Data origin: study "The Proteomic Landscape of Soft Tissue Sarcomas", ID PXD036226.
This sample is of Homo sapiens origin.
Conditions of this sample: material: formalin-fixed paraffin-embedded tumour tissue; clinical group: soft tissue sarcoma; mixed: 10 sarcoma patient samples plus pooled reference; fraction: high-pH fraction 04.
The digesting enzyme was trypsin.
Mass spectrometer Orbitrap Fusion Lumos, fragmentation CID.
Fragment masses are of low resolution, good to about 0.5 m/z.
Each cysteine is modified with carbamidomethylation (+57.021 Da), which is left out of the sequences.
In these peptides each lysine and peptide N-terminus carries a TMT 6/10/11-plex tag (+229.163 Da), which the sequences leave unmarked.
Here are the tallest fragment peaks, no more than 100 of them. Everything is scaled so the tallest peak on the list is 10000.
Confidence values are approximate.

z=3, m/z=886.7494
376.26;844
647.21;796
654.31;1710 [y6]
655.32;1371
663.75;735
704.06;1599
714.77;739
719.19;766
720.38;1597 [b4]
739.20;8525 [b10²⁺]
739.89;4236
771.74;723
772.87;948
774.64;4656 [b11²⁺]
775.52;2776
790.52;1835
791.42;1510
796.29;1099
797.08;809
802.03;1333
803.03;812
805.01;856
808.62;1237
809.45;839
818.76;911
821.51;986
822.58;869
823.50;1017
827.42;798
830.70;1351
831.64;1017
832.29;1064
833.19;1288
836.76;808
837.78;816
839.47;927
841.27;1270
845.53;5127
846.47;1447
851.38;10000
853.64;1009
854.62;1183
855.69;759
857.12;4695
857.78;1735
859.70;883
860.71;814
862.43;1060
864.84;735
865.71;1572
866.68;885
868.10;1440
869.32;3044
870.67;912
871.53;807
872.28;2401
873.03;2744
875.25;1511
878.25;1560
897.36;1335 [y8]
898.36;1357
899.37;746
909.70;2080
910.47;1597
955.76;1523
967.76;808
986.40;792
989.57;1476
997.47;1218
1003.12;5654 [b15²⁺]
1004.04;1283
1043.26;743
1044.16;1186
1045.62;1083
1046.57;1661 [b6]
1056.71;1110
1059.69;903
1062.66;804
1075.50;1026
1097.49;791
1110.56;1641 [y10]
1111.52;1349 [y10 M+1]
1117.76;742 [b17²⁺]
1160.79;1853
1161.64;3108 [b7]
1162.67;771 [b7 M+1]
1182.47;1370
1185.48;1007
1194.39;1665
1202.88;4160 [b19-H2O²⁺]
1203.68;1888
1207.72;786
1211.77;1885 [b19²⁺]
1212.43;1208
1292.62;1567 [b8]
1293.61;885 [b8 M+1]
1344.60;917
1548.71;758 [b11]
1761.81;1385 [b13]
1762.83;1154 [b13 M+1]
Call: VYIN[+0.9840]YYDMNAANVGWNN[+0.9840]STFA
Chance of being right: 0.50
Competing matches: VYIN[+0.9840]YYDMNAANVGWN[+0.9840]NSTFA (0.20); VYIN[+0.9840]YYDMNAAN[+0.9840]VGWNNSTFA (0.05); anything else (0.25)
The site of the modification is ambiguous.
Neutral mass: 2657.226 Da